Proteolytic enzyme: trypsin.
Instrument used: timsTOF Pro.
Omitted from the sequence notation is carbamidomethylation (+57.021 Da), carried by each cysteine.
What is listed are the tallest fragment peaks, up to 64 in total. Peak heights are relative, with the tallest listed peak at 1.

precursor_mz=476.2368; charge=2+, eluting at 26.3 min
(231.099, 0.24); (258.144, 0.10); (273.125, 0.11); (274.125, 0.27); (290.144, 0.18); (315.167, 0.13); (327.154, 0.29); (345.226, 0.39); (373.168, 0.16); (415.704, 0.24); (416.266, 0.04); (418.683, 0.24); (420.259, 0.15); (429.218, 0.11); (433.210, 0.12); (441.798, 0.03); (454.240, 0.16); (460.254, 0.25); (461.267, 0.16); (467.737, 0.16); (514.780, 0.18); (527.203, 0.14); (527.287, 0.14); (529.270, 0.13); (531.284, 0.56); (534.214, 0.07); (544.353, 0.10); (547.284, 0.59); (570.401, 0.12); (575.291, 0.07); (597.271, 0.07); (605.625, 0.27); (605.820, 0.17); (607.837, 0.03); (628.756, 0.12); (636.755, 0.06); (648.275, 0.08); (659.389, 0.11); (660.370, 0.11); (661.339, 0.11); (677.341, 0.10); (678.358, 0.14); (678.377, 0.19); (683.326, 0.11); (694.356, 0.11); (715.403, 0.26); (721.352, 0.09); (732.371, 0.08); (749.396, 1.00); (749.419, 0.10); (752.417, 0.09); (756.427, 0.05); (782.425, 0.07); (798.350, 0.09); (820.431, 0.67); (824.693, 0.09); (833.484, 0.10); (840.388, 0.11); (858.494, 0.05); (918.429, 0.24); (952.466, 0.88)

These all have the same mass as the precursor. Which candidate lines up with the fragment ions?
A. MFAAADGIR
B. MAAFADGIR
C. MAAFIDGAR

Answer: B, MAAFADGIR. Matched b and y ions by option: 4 for A, 7 for B and 5 for C.

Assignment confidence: very likely
Assignments: 274.13 b3, 345.23 y3, 460.25 y4, 531.28 y5, 661.34 y6-NH3, 678.36 y6, 732.37 y7-NH3, 749.40 y7, 820.43 y8